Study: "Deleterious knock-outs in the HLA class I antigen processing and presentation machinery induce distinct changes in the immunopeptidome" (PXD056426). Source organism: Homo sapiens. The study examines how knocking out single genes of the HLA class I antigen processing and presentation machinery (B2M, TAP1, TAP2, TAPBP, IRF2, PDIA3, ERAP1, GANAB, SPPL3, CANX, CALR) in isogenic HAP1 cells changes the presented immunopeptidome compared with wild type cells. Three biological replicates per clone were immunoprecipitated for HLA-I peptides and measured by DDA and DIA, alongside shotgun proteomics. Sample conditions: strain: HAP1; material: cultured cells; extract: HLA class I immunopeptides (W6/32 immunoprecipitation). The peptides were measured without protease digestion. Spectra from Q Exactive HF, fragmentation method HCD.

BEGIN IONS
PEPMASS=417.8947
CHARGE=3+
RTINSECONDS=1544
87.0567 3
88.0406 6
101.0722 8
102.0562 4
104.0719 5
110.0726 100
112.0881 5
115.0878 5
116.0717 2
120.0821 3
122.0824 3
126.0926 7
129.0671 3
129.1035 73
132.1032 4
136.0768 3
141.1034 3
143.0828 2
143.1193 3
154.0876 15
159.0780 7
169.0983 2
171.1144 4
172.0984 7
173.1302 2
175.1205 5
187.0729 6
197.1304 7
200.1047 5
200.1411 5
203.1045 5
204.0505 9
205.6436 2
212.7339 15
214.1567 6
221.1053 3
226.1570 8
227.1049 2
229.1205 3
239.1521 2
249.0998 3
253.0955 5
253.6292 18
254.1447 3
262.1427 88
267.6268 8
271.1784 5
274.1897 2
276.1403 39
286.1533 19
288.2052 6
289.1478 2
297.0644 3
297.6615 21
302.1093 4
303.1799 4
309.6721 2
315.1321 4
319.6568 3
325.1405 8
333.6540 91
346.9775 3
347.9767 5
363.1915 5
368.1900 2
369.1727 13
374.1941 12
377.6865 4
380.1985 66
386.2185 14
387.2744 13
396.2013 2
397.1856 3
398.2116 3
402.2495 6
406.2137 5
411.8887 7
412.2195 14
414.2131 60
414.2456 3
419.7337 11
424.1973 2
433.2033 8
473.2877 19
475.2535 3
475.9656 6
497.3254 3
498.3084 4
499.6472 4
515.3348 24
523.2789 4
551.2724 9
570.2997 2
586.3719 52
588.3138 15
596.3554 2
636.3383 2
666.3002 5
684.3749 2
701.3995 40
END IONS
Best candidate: REQHDAQVRL (confidence 99%)
Formula: C51H86N20O17 | Calculated monoisotopic mass: 1250.6480 Da | Intensity explained: 54% | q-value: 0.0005 | Source protein: Lamin-B1 (LMNB1, P20700) | Position in protein: 250-259 | Organism: Homo sapiens | Observed mass: 1250.662 Da
Assignments: immonium D 88.0406, immonium Q 101.0722, immonium E 102.0562, immonium H 110.0726, immonium R-NH3 112.0881, y1 132.1032, internal DA-CO 159.0780, internal DA 187.0729, internal AQ 200.1047, internal HD 253.0955, b4-NH3++ 267.6268, y2-NH3 271.1784, b4++ 276.1403, b2 286.1533, y2 288.2052, internal DAQ 315.1321, b5-NH3++ 325.1405, b5++ 333.6540, b6++ 369.1727, a3 386.2185, y3 387.2744, b3-H2O 396.2013, b3-NH3 397.1856, p-H2O+++ 411.8887, p-NH3+++ 412.2195, b3 414.2131, y7++ 419.7337, b7-H2O++ 424.1973, b7++ 433.2033, y8-NH3++ 475.2535, y4-H2O 497.3254, y4-NH3 498.3084, y4 515.3348, a4 523.2789, b4 551.2724, y5 586.3719, b5 666.3002, y6-NH3 684.3749, y6 701.3995